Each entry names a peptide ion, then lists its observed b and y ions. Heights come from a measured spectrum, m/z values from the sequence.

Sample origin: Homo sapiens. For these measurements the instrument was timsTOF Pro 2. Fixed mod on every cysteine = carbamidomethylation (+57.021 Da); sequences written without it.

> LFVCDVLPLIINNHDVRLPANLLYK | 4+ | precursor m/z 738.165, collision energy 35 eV
m/z = 261.160 | rel_int = 0.679 | ion = b2; m/z = 310.176 | rel_int = 0.448 | ion = y2; m/z = 360.228 | rel_int = 0.877 | ion = b3; m/z = 423.260 | rel_int = 0.481 | ion = y3; m/z = 520.259 | rel_int = 0.816 | ion = b4; m/z = 544.335 | rel_int = 0.693 | ion = y9(2+)
m/z = 593.869 | rel_int = 0.495 | ion = y10(2+); m/z = 635.286 | rel_int = 0.363 | ion = b5; m/z = 719.912 | rel_int = 0.443 | ion = y12(2+); m/z = 734.354 | rel_int = 0.264 | ion = b6; m/z = 776.933 | rel_int = 0.552 | ion = y13(2+); m/z = 818.477 | rel_int = 0.184 | ion = y7
m/z = 833.955 | rel_int = 1.000 | ion = y14(2+); m/z = 847.438 | rel_int = 0.571 | ion = b7; m/z = 890.497 | rel_int = 0.849 | ion = y15(2+); m/z = 931.561 | rel_int = 0.241 | ion = y8; m/z = 944.491 | rel_int = 0.495 | ion = b8; m/z = 947.039 | rel_int = 0.335 | ion = y16(2+)
m/z = 1003.581 | rel_int = 0.481 | ion = y17(2+); m/z = 1052.107 | rel_int = 0.868 | ion = y18(2+); m/z = 1057.575 | rel_int = 0.260 | ion = b9; m/z = 1108.649 | rel_int = 0.509 | ion = y19(2+); m/z = 1158.184 | rel_int = 0.269 | ion = y20(2+); m/z = 1186.731 | rel_int = 0.439 | ion = y10
m/z = 1264.196 | rel_int = 0.278 | ion = b22(2+); m/z = 1295.712 | rel_int = 0.542 | ion = y22(2+)

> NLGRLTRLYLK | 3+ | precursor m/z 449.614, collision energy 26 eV
m/z = 260.197 | rel_int = 0.309 | ion = y2; m/z = 406.248 | rel_int = 0.270 | ion = b7(2+); m/z = 423.260 | rel_int = 0.144 | ion = y3; m/z = 441.257 | rel_int = 0.200 | ion = b4; m/z = 462.791 | rel_int = 0.352 | ion = b8(2+); m/z = 531.843 | rel_int = 0.333 | ion = y8(2+)
m/z = 536.344 | rel_int = 0.216 | ion = y4; m/z = 544.322 | rel_int = 1.000 | ion = b9(2+); m/z = 554.341 | rel_int = 0.132 | ion = b5; m/z = 560.353 | rel_int = 0.325 | ion = y9(2+); m/z = 600.864 | rel_int = 0.683 | ion = b10(2+); m/z = 616.896 | rel_int = 0.296 | ion = y10(2+)
m/z = 655.389 | rel_int = 0.023 | ion = b6; m/z = 793.493 | rel_int = 0.082 | ion = y6; m/z = 906.577 | rel_int = 0.261 | ion = y7; m/z = 1087.637 | rel_int = 0.111 | ion = b9

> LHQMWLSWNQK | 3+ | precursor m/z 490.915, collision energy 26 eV
m/z = 379.209 | rel_int = 0.304 | ion = b3; m/z = 510.249 | rel_int = 0.739 | ion = b4; m/z = 541.766 | rel_int = 1.000 | ion = b8(2+); m/z = 575.294 | rel_int = 0.792 | ion = y4; m/z = 610.798 | rel_int = 0.887 | ion = y9(2+); m/z = 662.326 | rel_int = 0.548 | ion = y5
m/z = 696.329 | rel_int = 0.826 | ion = b5; m/z = 775.410 | rel_int = 0.426 | ion = y6